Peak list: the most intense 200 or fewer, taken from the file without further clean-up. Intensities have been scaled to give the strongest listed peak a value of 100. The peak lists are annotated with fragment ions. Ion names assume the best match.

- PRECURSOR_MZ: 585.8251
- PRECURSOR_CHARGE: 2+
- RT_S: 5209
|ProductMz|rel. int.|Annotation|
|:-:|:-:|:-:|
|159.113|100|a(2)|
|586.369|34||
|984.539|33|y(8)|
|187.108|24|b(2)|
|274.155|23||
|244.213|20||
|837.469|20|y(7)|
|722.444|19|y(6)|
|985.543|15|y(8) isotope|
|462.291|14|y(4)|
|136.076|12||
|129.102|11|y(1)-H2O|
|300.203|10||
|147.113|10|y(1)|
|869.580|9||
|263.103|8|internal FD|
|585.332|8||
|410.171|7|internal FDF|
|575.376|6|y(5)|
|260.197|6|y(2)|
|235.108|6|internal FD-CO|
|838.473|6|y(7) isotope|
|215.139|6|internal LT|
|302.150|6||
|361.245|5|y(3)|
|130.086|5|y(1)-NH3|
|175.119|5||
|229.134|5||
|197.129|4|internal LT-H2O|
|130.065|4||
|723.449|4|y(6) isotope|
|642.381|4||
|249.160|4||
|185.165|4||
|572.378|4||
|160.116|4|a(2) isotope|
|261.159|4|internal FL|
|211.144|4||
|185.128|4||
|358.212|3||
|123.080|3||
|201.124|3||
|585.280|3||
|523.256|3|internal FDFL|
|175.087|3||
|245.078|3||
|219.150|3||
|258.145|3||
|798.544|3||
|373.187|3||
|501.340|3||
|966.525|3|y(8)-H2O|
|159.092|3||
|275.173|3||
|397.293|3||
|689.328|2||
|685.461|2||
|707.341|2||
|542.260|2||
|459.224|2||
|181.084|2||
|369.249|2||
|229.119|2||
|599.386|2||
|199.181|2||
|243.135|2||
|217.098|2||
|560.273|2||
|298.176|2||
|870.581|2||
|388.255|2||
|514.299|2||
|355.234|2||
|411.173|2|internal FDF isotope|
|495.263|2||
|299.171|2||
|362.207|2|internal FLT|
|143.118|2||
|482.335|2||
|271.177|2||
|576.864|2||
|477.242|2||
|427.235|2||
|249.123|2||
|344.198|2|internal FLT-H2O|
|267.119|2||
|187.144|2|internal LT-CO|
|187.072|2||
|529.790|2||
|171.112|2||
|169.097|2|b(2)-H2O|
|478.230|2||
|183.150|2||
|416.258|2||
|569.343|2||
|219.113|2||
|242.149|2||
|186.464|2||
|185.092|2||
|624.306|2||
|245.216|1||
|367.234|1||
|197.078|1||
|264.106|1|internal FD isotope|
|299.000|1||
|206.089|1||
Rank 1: SVFDFLTTLK [99%]
Chemical formula: C56H87N11O16; Theoretical neutral mass: 1169.6332 Da; Mass error: +2.1 ppm; Share of listed intensity explained: 54%; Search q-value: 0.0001; From protein: Uncharacterized protein (EHI_060410, C4M6J6); Residues: 99-108; Stretches of unproven order: S1-V2

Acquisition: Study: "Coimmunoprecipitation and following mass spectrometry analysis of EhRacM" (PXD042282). The biological source of the sample is Entamoeba histolytica HM-1:IMSS. The sample: strain: HM-1:IMSS; material: trophozoites; genotype: empty vector (pEhEx-HA mock); treatment: DSP crosslinking; medium: BIS medium; extract: anti-HA co-immunoprecipitation eluate. Proteolytic enzyme: trypsin. For these measurements the instrument was Orbitrap Fusion Lumos.